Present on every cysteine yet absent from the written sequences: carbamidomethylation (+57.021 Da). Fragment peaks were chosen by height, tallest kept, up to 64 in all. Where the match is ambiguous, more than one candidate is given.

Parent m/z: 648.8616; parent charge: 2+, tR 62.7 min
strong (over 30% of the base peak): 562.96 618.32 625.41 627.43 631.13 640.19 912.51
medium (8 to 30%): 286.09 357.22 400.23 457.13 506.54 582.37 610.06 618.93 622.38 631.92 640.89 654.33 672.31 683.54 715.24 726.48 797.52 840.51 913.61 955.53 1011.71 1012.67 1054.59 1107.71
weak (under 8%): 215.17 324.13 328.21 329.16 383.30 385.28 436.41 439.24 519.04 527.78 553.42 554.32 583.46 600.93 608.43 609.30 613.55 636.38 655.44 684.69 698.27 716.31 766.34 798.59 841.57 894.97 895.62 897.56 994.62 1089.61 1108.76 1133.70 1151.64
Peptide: ELVDNTPKPLK[Carbamyl]
Estimated confidence: likely
Other candidates: ELVDNTPK[Carbamyl]PLK [long shot]
The doubt is over which residue is modified.
Annotated peaks for the leading candidate:
400.23 y3
625.41 y5
726.48 y6
840.51 y7
955.53 y8
1054.59 y9
527.78 y9++
457.13 b4
672.31 b6
897.56 b8
994.62 b9
1107.71 b10
286.09 y2-NH3
383.30 y3-NH3
608.43 y5-NH3
324.13 b3-H2O
439.24 b4-H2O
654.33 b6-H2O
1089.61 b10-H2O
215.17 a2
640.19 p-H2O++
841.57 y7 13C
1108.76 b10 13C

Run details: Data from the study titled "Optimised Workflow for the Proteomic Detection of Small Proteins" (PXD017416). Sample source (organism): Bacillus subtilis subsp. subtilis str. 168. Conditions of this sample: strain: 168 trp+; material: cells; extract: Lys-C digest; method: LTQ Orbitrap Elite, CID. Fragmentation method: CID. The fragment scans are low resolution (about ±0.5 m/z).